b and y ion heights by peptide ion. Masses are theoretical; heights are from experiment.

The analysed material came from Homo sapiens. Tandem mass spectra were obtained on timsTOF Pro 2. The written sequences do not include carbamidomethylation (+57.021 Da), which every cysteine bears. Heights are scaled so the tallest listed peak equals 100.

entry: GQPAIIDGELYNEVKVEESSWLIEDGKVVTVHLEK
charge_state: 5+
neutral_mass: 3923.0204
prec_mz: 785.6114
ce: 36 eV
mass: [283.140, 467.261, 526.298, 555.338, 677.372, 695.372, 726.414, 733.914, 752.394, 790.456, 883.496, 924.551, 927.012, 970.528, 1035.049, 1149.105, 1224.695, 1466.821]
intensity: [57, 64, 54, 77, 87, 75, 73, 86, 58, 97, 62, 53, 90, 100, 95, 90, 30, 48]
ann: ["b3", "b5", "y4", "y10++", "y12++", "b7", "y6", "y13++", "b8", "y14++", "y15++", "y8", "y16++", "y17++", "y18++", "y20++", "y11", "y13"]

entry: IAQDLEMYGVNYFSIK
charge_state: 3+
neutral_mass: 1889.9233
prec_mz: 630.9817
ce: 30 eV
mass: [313.187, 329.184, 347.229, 428.214, 464.250, 494.297, 541.298, 545.782, 657.361, 670.341, 675.824, 771.404, 801.381, 870.472, 927.493, 964.444, 1021.466, 1090.557, 1221.597]
intensity: [50, 70, 58, 52, 90, 52, 52, 50, 29, 98, 15, 100, 43, 23, 60, 12, 39, 31, 24]
ann: ["b3", "y5++", "y3", "b4", "y8++", "y4", "b5", "y9++", "y5", "b6", "y11++", "y6", "b7", "y7", "y8", "b8", "b9", "y9", "y10"]

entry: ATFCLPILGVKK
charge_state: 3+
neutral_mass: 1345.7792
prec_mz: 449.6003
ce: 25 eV
mass: [275.208, 320.160, 374.276, 377.763, 431.298, 544.382, 587.854, 593.275, 657.466, 690.328, 754.519, 803.412, 867.603, 1027.633]
intensity: [52, 68, 28, 52, 76, 26, 38, 58, 34, 30, 100, 23, 54, 19]
ann: ["y2", "b3", "y3", "y7++", "y4", "y5", "y10++", "b5", "y6", "b6", "y7", "b7", "y8", "y9"]

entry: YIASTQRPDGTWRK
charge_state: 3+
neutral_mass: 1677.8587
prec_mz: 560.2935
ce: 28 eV
mass: [277.155, 324.185, 348.192, 590.341, 622.828, 647.362, 666.344, 701.863, 758.405, 766.884, 859.442, 1376.659]
intensity: [21, 20, 41, 39, 72, 24, 47, 100, 28, 68, 24, 3]
ann: ["b2", "y5++", "b3", "y4", "y10++", "y5", "y11++", "y12++", "y13++", "b13++", "y7", "b12"]

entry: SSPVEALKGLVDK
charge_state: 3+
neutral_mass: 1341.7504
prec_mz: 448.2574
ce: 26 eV
mass: [361.208, 531.314, 536.324, 584.850, 659.409, 772.493, 843.530]
intensity: [85, 47, 92, 100, 15, 44, 37]
ann: ["y3", "y5", "y10++", "y11++", "y6", "y7", "y8"]

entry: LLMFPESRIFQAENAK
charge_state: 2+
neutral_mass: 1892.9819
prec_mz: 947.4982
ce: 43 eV
mass: [461.235, 505.284, 532.273, 1076.585, 1087.597, 1389.712, 1433.761]
intensity: [96, 81, 37, 49, 65, 100, 39]
ann: ["y4", "b4", "y5", "y9", "b9", "y12", "b12"]

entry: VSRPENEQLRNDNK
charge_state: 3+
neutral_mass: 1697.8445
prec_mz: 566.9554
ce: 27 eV
mass: [261.156, 470.728, 662.342, 719.855, 759.411, 776.877, 812.390, 940.448]
intensity: [60, 92, 60, 100, 54, 70, 15, 45]
ann: ["y2", "b8++", "b11++", "b12++", "y6", "b13++", "b7", "b8"]

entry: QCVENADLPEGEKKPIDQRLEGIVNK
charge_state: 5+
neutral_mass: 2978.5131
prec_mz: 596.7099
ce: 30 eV
mass: [261.156, 289.096, 388.165, 517.208, 528.812, 530.330, 631.250, 691.394, 702.288, 755.441, 817.315, 819.489, 884.010, 977.042, 1025.568]
intensity: [45, 42, 49, 18, 60, 46, 79, 82, 58, 74, 43, 66, 100, 36, 28]
ann: ["y2", "b2", "b3", "b4", "y9++", "y5", "b5", "y12++", "b6", "y13++", "b7", "y14++", "y15++", "y17++", "y18++"]